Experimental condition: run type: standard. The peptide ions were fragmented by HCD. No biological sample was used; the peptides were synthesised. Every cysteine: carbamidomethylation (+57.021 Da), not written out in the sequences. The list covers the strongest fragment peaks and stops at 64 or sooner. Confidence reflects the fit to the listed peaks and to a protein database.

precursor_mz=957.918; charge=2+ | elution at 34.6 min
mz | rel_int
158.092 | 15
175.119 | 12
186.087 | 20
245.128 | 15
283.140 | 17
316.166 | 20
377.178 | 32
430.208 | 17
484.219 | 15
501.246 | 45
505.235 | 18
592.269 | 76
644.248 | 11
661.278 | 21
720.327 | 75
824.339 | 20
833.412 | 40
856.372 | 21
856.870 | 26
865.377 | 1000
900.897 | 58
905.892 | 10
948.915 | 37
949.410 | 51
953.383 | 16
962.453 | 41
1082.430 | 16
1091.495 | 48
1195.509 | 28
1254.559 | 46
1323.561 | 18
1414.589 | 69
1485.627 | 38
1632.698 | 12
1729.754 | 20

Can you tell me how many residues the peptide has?
16 residues long.

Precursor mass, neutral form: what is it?
That works out to 1913.821 Da: (m/z − 1.00728) × 2.

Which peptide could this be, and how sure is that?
{"NAPFACYEEIQSQSDR": "99%"}

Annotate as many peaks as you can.
m/z 865.377: y14^2
m/z 592.269: y5
m/z 720.327: y6
m/z 1414.589: y11
m/z 900.897: y15^2
m/z 949.410: parent-NH3^2
m/z 1091.495: y9
m/z 1254.559: y10
m/z 501.246: b5
m/z 962.453: y8
m/z 833.412: y7
m/z 1485.627: y12
m/z 948.915: parent-H2O^2
m/z 377.178: y3
m/z 1195.509: b10
m/z 856.870: y14-NH3^2
m/z 661.278: b6
m/z 856.372: y14-H2O^2
m/z 186.087: b2
m/z 824.339: b7
m/z 1729.754: y14
m/z 316.166: int APF
m/z 505.235: y4
m/z 1323.561: b11
m/z 283.140: b3
m/z 430.208: b4
m/z 953.383: b8
m/z 1082.430: b9
m/z 245.128: int PF
m/z 484.219: b5-NH3
m/z 158.092: a2
m/z 175.119: y1
m/z 1632.698: y13
m/z 644.248: b6-NH3

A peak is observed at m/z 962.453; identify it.
The signal at m/z 962.453 is annotated y8: the last 8 residues (EIQSQSDR), charge 1+.

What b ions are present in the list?
b2, b3, b4, b5, b6, b7, b8, b9, b10 and b11.

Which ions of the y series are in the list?
y1, y3, y4, y5, y6, y7, y8, y9, y10, y11, y12, y13, y14 and y15.